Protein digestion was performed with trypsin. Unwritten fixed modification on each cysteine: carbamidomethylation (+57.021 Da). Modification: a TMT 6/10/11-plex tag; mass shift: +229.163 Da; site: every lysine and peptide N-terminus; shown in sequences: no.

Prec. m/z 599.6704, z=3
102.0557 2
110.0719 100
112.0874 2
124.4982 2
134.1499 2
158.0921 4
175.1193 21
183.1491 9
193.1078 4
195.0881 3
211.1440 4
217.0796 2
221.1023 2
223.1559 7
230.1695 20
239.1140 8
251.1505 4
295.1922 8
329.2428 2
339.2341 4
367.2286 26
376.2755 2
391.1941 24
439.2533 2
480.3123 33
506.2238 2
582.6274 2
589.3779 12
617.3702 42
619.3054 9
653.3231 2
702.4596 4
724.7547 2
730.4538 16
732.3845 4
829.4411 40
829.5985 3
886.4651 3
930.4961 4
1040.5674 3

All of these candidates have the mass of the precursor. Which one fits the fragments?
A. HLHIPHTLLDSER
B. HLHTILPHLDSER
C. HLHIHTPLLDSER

C, that is, HLHIHTPLLDSER. Matched b and y fragment ions: 9 for A, 7 for B and 11 for C.

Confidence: high, 99%
Annotation: y1 (175.1193); y3 (391.1941); y4 (506.2238); y5 (619.3054); y6 (732.3845); y7 (829.4411); y8 (930.4961); b1 (367.2286); b2 (480.3123); b3 (617.3702); b4 (730.4538); y1-NH3 (158.0921); a1 (339.2341); a3 (589.3779); a4 (702.4596); int(PL-CO) (183.1491); int(PL) (211.1440); int(SE) (217.0796); int(HT-H2O) (221.1023); int(LH-CO) (223.1559); int(HT) (239.1140); int(LH) (251.1505); int(PLLD) (439.2533); E immonium (102.0557); H immonium (110.0719); R-NH3 immonium (112.0874); intact tag (230.1695)